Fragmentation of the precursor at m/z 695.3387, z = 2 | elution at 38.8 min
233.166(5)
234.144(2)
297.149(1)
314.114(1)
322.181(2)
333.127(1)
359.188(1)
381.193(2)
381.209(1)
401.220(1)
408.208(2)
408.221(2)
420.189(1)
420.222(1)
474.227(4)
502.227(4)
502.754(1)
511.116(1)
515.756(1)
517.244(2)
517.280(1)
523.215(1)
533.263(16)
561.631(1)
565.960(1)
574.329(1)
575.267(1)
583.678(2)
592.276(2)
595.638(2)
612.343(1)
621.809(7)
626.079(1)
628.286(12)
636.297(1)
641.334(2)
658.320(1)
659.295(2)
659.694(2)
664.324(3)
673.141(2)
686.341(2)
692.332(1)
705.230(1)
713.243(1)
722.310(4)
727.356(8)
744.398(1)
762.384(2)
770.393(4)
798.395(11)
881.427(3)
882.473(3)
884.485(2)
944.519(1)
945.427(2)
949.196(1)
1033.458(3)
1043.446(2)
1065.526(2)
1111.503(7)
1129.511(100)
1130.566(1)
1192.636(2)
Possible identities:
* FLPSM[+15.9949]AVGYSSSK [0.99]
PTMs: oxidation on M5; Formula: C62H96N14O20S; Theoretical neutral mass: 1388.6646 Da; Bonds covered: 8 of 12; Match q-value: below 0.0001; Residues whose order the peaks leave open: P3-S4, G8-Y9, S12-K13
What each peak is: 233.166 -> a2 | 234.144 -> y2 | 408.208 -> y4 | 502.227 -> int(PSM[+15.9949]AV) | 592.276 -> b5 | 621.809 -> y12(2+) | 628.286 -> y6 | 686.341 -> prec-H2O(2+) | 727.356 -> y7 | 762.384 -> b7 | 798.395 -> y8 | 881.427 -> y9-CH4SO | 945.427 -> y9 | 1111.503 -> y11-H2O | 1129.511 -> y11

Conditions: The sample is from Bos taurus. Sample conditions: strain: Holstein (donor dams); material: pooled embryos; setting: developed in vivo; time: blastocyst. Enzyme: trypsin. For these measurements the instrument was timsTOF Pro.